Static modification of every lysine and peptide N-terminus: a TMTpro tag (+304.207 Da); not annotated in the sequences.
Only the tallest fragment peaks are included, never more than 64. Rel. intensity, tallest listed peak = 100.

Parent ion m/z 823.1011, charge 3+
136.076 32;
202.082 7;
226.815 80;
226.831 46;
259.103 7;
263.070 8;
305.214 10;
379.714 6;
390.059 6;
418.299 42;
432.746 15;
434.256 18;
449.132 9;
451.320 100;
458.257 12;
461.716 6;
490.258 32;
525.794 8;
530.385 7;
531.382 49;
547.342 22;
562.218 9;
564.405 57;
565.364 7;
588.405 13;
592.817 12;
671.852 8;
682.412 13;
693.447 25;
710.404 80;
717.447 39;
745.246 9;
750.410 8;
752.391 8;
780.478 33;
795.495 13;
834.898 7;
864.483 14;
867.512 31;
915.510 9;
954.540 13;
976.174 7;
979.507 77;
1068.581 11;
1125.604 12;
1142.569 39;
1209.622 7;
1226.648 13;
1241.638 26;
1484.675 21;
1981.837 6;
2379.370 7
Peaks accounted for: 451.320 [y1 +K], 564.405 [y2 +L], 693.447 [y3 +E], 780.478 [y4 +S], 867.512 [y5 +S], 434.256 [y5(2+)], 954.540 [y6 +S], 1068.581 [y7 +N], 1125.604 [y8 +G], 1226.648 [y9 +T], 418.299 [b1 +L], 531.382 [b2 +L], 588.405 [b3 +G], 717.447 [b4 +E], 864.483 [b5 +M[Oxidation]], 979.507 [b6 +D], 1142.569 [b7 +Y], 1241.638 [b8 +V], 525.794 [y7-H2O(2+)], 1209.622 [y9-NH3], 915.510 [b6-CH4SO], 202.082 [int NS], 259.103 [int GNS], 263.070 [int M[Oxidation]D], 449.132 [int GEM[Oxidation]D], 136.076 [immonium Y], 305.214 [cleaved tag]
Matches:
1. LLGEM[Oxidation]DYVTGNSSSELK (very strong, 99%)
Modifications: oxidation on M5 | Elemental formula: C94[13C]14H177N21[15N]4O37S | Precursor error: +0.2 ppm | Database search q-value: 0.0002 | From protein: DUF3299 domain-containing protein (Bd1108, Q6MNX1) | Protein's organism: Bdellovibrio bacteriovorus | Precursor neutral mass: 2466.281 Da | Order taken from the database: none

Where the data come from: The biological source of the sample is Bdellovibrio bacteriovorus HD100. The sample: strain: HD100 and K-12 MG1655; material: cell pellet; genotype: wild type; medium: Ca/HEPES buffer. enzyme=trypsin. MS/MS acquired on Orbitrap Fusion Lumos.